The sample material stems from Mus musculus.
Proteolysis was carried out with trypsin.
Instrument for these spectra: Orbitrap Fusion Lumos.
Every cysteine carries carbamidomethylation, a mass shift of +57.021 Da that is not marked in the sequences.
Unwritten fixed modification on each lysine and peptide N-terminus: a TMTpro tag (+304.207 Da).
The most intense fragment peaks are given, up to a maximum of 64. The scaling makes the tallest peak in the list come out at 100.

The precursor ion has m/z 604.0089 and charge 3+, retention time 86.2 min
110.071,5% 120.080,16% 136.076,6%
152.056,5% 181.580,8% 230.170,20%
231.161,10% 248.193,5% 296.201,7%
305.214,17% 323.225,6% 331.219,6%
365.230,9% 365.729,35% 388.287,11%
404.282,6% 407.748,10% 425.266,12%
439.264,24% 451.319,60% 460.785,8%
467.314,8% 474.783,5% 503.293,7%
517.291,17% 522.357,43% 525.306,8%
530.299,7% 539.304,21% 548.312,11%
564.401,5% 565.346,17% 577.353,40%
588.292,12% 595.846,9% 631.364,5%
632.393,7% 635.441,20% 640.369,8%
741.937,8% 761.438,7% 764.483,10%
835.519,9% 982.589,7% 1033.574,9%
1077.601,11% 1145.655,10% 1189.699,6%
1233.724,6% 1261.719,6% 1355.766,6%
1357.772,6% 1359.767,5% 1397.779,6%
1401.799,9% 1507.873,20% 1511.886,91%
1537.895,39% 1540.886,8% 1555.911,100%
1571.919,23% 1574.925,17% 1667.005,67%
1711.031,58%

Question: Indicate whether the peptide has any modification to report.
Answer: Yes, record phosphorylation on S4.

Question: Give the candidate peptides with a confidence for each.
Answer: RVTS[+79.9663]FAELAK
Chance of being right: 98%

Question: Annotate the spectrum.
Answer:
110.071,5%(?) 120.080,16%(imm F) 136.076,6%(?)
152.056,5%(?) 181.580,8%(?) 230.170,20%(?)
231.161,10%(b(1)++) 248.193,5%(?) 296.201,7%(?)
305.214,17%(cleaved tag) 323.225,6%(?) 331.219,6%(b(3)++)
365.230,9%(?) 365.729,35%(b(4)-H3PO4++) 388.287,11%(?)
404.282,6%(?) 407.748,10%(?) 425.266,12%(?)
439.264,24%(b(5)-H3PO4++) 451.319,60%(y(1)) 460.785,8%(?)
467.314,8%(?) 474.783,5%(b(6)-H3PO4++) 503.293,7%(?)
517.291,17%(?) 522.357,43%(y(2)) 525.306,8%(?)
530.299,7%(?) 539.304,21%(b(7)-H3PO4++) 548.312,11%(?)
564.401,5%(?) 565.346,17%(?) 577.353,40%(?)
588.292,12%(b(7)++) 595.846,9%(b(8)-H3PO4++) 631.364,5%(b(9)-H3PO4++)
632.393,7%(?) 635.441,20%(y(3)) 640.369,8%(?)
741.937,8%(?) 761.438,7%(?) 764.483,10%(y(4))
835.519,9%(y(5)) 982.589,7%(y(6)) 1033.574,9%(?)
1077.601,11%(b(7)-H3PO4) 1145.655,10%(?) 1189.699,6%(?)
1233.724,6%(?) 1261.719,6%(b(9)-H3PO4) 1355.766,6%(?)
1357.772,6%(?) 1359.767,5%(?) 1397.779,6%(?)
1401.799,9%(?) 1507.873,20%(?) 1511.886,91%(?)
1537.895,39%(?) 1540.886,8%(?) 1555.911,100%(?)
1571.919,23%(?) 1574.925,17%(?) 1667.005,67%(?)
1711.031,58%(?)